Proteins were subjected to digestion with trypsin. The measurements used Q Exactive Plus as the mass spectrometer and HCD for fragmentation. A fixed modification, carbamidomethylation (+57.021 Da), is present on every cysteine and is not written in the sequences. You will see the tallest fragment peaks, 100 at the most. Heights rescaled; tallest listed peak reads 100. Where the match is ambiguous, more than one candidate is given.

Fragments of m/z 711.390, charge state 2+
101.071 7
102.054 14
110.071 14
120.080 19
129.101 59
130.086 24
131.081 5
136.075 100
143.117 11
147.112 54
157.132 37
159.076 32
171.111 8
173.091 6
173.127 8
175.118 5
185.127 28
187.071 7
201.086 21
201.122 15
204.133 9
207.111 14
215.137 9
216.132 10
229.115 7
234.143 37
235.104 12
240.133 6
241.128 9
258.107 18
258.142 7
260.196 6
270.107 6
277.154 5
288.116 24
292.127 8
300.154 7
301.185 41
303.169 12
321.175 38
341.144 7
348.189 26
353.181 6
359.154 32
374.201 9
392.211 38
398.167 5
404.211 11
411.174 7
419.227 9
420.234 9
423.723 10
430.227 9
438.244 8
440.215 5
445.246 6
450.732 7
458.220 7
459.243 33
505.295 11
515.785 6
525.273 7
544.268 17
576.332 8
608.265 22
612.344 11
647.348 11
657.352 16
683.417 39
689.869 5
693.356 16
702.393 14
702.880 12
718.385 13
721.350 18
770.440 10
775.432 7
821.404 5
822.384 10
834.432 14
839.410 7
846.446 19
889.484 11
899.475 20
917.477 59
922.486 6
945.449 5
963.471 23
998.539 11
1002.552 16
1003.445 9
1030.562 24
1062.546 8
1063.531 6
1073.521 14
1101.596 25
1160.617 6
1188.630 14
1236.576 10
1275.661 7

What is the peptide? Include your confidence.
  TRELFAQAIASSK | 99%

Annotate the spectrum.
129.101 -> y1-H2O+, 917.477 -> b8+, 147.112 -> y1+, 392.211 -> y4+, 321.175 -> y3+, 234.143 -> y2+, 459.243 -> b8++, 1101.596 -> b10+, 1030.562 -> b9+, 130.086 -> y1-NH3+, 899.475 -> b8-H2O+, 846.446 -> b7+, 120.080 -> immonium F, 102.054 -> immonium E, 1188.630 -> b11+, 718.385 -> b6+, 303.169 -> y3-H2O+, 702.880 -> parent-NH3++, 647.348 -> b5+, 505.295 -> y5+, 889.484 -> a8+, 216.132 -> y2-H2O+, 423.723 -> b7++, 241.128 -> b2-NH3+, 374.201 -> y4-H2O+, 576.332 -> y6+, 1275.661 -> b12+, 775.432 -> y8+, 450.732 -> b8-NH3++, 101.071 -> immonium Q, 515.785 -> b9++, 922.486 -> y9+